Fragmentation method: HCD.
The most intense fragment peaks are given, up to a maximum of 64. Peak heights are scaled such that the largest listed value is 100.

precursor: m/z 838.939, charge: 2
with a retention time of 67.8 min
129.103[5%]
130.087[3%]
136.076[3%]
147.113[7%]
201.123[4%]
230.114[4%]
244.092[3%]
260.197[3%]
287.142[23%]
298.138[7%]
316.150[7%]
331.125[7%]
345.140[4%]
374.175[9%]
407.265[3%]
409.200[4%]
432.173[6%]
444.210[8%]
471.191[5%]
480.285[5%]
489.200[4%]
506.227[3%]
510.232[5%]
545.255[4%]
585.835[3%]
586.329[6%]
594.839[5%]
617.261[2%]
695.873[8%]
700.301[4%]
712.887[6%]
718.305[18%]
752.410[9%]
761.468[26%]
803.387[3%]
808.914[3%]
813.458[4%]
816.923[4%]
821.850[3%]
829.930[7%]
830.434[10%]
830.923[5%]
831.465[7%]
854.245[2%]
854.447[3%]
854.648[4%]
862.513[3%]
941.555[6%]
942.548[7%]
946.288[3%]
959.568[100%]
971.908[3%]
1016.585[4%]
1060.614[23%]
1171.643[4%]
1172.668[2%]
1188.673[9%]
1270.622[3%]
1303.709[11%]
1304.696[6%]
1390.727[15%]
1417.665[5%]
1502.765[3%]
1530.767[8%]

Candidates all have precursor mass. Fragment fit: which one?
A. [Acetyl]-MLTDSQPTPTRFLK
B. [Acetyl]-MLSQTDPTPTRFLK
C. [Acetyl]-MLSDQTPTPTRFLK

Candidate C. Per candidate, the matched b and y ions number 15 for A, 17 for B and 22 for C.

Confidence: 99%
Annotated peaks: 959.57 -> y8 | 761.47 -> y6 | 287.14 -> b2 | 1060.61 -> y9 | 718.31 -> b6 | 1390.73 -> y12 | 1303.71 -> y11 | 830.43 -> prec-NH3^2 | 374.18 -> b3 | 1188.67 -> y10 | 752.41 -> y13^2 | 444.21 -> int(LSDQ) | 695.87 -> y12^2 | 1530.77 -> b13 | 147.11 -> y1 | 298.14 -> int(LSD-H2O) | 829.93 -> prec-H2O^2 | 316.15 -> int(LSD) | 942.55 -> y8-NH3 | 331.13 -> int(SDQ) | 941.56 -> y8-H2O | 586.33 -> y10-NH3^2 | 432.17 -> int(SDQT) | 1417.67 -> b12 | 594.84 -> y10^2 | 129.10 -> y1-H2O | 480.29 -> y8^2 | 471.19 -> b4-H2O | 489.20 -> b4 | 345.14 -> int(DQT) | 1171.64 -> y10-NH3 | 700.30 -> b6-H2O | 230.11 -> int(QT) | 201.12 -> int(LS) | 130.09 -> y1-NH3 | 1270.62 -> b11 | 260.20 -> y2 | 1502.77 -> a13 | 862.51 -> y7 | 244.09 -> int(DQ) | 585.84 -> y10-H2O^2 | 407.27 -> y3 | 617.26 -> b5